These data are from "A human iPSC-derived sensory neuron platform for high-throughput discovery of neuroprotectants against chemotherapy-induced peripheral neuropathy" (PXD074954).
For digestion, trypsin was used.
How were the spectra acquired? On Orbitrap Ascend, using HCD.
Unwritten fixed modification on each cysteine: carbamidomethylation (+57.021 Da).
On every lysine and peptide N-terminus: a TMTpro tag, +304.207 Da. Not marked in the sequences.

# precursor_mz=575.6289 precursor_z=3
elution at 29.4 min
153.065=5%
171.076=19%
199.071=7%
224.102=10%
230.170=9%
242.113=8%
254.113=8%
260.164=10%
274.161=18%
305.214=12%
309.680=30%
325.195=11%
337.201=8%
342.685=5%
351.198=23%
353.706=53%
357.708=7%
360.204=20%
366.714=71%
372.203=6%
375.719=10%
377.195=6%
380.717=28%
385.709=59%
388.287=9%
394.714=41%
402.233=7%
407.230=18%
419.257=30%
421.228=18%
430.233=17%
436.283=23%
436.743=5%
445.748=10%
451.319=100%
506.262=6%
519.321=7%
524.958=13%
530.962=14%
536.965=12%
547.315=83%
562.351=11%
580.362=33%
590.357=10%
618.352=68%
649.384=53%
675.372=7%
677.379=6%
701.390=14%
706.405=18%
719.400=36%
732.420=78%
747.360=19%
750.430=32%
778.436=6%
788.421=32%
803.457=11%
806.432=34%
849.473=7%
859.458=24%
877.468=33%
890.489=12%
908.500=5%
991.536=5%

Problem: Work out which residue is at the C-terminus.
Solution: Lysine, i.e. K.

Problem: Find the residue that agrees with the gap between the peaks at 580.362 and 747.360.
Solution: Measured gap 166.998 versus residue mass 166.998: a match to serine (S) with phosphorylation.

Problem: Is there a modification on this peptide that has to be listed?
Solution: Yes, it has phosphorylation on S8.

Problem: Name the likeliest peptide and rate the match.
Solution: NQATSATS[+79.9663]EK
Confidence: 99%

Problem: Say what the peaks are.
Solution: cleaved tag at 305.21; y3-H3PO4++ at 325.20; y4-H3PO4++ at 375.72; b1 at 419.26; y1 at 451.32; a2 at 519.32; b2 at 547.32; y2-H2O at 562.35; y2 at 580.36; a3 at 590.36; b3 at 618.35; y3-H3PO4 at 649.38; b4-H2O at 701.39; b4 at 719.40; y3 at 747.36; y4-H3PO4 at 750.43; a5 at 778.44; b5-H2O at 788.42; b5 at 806.43; a6 at 849.47; b6-H2O at 859.46; b6 at 877.47; y6-H3PO4 at 908.50

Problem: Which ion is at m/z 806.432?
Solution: The peak at m/z 806.432 is assigned to b5, which represents the first 5 residues (NQATS), charge 1+.

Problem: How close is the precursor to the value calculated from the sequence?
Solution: The deviation from the calculated m/z of 575.6286 is +0.6 ppm.

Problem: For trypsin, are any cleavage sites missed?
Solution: No, none.